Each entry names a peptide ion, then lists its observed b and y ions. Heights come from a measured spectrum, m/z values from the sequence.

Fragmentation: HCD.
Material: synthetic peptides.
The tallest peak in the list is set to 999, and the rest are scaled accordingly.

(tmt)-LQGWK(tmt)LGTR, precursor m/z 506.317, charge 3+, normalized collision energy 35
175.119 842 y1; 276.167 36 y2; 333.188 108 y3; 343.254 325 b1; 402.269 60 y5++; 446.272 132 y4;
471.313 229 b2; 495.308 72 y6++; 523.819 217 y7++; 528.334 217 b3; 536.339 999 b5++; 587.848 493 y8++;
592.881 361 b6++; 621.392 397 b7++; 671.916 470 b8++; 714.414 84 b4; 803.530 36 y5; 989.609 12 y6;
1046.631 60 y7; 1174.689 24 y8

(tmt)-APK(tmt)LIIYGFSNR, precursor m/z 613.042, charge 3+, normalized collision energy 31
175.119 300 y1; 289.162 40 y2; 301.207 549 b1; 376.194 50 y3; 378.263 60 b3++; 434.805 330 b4++;
491.347 819 b5++; 547.889 639 b6++; 580.284 200 y5; 629.420 270 b7++; 657.931 300 b8++; 731.465 190 b9++;
743.347 320 y6; 768.959 999 y11++; 774.981 110 b10++; 832.003 220 b11++; 856.431 390 y7; 969.515 100 y8;
1082.599 60 y9

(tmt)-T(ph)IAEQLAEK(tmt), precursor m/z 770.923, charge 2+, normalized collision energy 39
376.276 999 y1; 411.184 410 b1; 505.318 579 y2; 524.268 40 b2; 576.355 819 y3; 595.305 80 b3;
689.440 450 y4; 724.348 70 b4; 817.498 270 y5; 852.407 60 b5; 946.541 240 y6; 965.491 20 b6;
1017.578 380 y7; 1130.662 210 y8

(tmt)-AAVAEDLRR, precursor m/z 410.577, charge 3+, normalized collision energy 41
166.114 30 y2++; 175.119 999 y1; 222.656 889 y3++; 280.169 60 y4++; 301.207 460 b1; 331.220 30 y2;
372.244 899 b2; 380.209 40 y6++; 429.743 30 y7++; 444.304 70 y3; 465.262 60 y8++; 471.313 440 b3;
542.350 120 b4; 559.331 20 y4; 688.374 10 y5; 759.411 30 y6; 786.419 100 b6

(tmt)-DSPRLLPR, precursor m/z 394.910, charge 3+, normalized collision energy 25
175.119 111 y1; 272.172 222 y2; 343.195 222 b4++; 345.197 555 b1; 385.256 222 y3; 419.767 999 y7++;
432.229 222 b2; 456.279 333 b6++; 498.340 222 y4